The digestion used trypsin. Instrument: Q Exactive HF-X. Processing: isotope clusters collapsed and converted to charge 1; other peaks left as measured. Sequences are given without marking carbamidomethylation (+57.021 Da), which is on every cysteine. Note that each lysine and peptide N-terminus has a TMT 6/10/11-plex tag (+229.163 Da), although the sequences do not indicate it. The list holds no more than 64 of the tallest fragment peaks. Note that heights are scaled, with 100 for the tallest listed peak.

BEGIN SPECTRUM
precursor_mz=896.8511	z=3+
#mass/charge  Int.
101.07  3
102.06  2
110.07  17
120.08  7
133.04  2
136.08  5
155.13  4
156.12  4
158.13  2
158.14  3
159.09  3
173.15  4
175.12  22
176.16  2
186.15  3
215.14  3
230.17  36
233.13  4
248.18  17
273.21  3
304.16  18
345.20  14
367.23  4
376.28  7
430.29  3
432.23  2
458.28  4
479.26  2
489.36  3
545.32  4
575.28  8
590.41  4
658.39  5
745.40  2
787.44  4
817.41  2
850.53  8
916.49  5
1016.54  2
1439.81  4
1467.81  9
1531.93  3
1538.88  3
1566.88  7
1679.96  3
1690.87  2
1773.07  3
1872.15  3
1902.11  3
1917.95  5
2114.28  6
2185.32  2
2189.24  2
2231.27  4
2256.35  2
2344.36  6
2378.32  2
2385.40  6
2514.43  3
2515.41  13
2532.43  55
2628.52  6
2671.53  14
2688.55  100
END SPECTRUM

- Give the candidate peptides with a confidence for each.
  DLSLEEIQKKLEAAEER 99%

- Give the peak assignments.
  [(175.12, "y(1)"), (304.16, "y(2)"), (575.28, "y(5)"), (817.41, "y(7)"), (1531.93, "y(9)"), (1773.07, "y(11)"), (1902.11, "y(12)"), (2231.27, "y(15)"), (2344.36, "y(16)"), (345.20, "b(1)"), (458.28, "b(2)"), (545.32, "b(3)"), (658.39, "b(4)"), (787.44, "b(5)"), (916.49, "b(6)"), (1872.15, "b(10)"), (2114.28, "b(12)"), (2185.32, "b(13)"), (2256.35, "b(14)"), (2385.40, "b(15)"), (2514.43, "b(16)"), (430.29, "a(2)"), (2688.55, "prec"), (101.07, "Imm-Q"), (102.06, "Imm-E"), (230.17, "cleaved tag")]